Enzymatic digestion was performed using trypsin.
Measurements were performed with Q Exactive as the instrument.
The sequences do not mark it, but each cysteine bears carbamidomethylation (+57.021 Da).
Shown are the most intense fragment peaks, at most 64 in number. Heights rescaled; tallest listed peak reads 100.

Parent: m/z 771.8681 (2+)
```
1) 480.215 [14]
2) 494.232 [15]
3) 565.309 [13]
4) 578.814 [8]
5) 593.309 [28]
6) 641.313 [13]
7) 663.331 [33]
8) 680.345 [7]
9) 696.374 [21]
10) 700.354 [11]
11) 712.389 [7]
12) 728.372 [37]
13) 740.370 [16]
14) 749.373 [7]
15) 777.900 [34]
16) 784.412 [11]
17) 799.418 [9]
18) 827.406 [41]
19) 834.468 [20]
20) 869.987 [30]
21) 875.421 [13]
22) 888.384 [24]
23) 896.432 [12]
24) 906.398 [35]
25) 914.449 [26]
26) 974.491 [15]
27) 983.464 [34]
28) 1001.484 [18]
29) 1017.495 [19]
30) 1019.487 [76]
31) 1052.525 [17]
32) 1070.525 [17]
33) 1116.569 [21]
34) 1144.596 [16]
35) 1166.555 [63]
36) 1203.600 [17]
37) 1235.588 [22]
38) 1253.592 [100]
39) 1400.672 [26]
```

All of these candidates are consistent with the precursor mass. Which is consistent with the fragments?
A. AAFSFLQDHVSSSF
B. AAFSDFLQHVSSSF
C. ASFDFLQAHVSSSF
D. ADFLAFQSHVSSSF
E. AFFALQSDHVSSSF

Choice A (AAFSFLQDHVSSSF).

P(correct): 99%
Labelled peaks:
mz,ion
663.331,y6
888.384,y8-H2O
906.398,y8
1001.484,y9-H2O
1017.495,b9
1019.487,y9
1116.569,b10
1166.555,y10
1203.600,b11
1235.588,y11-H2O
1253.592,y11
1400.672,y12